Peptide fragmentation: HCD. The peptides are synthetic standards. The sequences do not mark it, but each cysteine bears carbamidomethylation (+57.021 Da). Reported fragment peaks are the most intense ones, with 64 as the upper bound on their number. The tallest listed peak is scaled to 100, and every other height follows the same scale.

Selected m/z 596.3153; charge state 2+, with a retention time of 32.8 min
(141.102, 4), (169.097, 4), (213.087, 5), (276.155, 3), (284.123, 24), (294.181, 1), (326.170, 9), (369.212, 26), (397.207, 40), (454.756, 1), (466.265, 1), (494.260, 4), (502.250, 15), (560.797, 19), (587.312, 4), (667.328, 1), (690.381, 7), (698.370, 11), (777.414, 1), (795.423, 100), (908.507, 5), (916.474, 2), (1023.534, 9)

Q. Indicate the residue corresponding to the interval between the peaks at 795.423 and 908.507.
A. Delta = 113.084; match: leucine or isoleucine (L/I) (residue mass 113.084).

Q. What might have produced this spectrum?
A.
* APDLPPVPEEK (99%)

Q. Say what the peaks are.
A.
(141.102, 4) a2+, (169.097, 4) b2+, (213.087, 5) internal PD, (276.155, 3) y2+, (284.123, 24) b3+, (294.181, 1) internal PPV, (326.170, 9) internal PDL, (369.212, 26) a4+, (397.207, 40) b4+, (454.756, 1) y8++, (466.265, 1) a5+, (494.260, 4) b5+, (502.250, 15) y4+, (560.797, 19) y10++, (587.312, 4) precursor-H2O++, (667.328, 1) ?, (690.381, 7) b7+, (698.370, 11) y6+, (777.414, 1) y7-H2O+, (795.423, 100) y7+, (908.507, 5) y8+, (916.474, 2) b9+, (1023.534, 9) y9+

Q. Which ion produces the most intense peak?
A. Peak m/z 795.423 -> y7+: the last 7 residues (PPVPEEK), charge 1+.

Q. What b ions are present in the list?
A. b2, b3, b4, b5, b7 and b9.

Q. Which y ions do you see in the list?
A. y2, y4, y6, y7, y8, y9 and y10.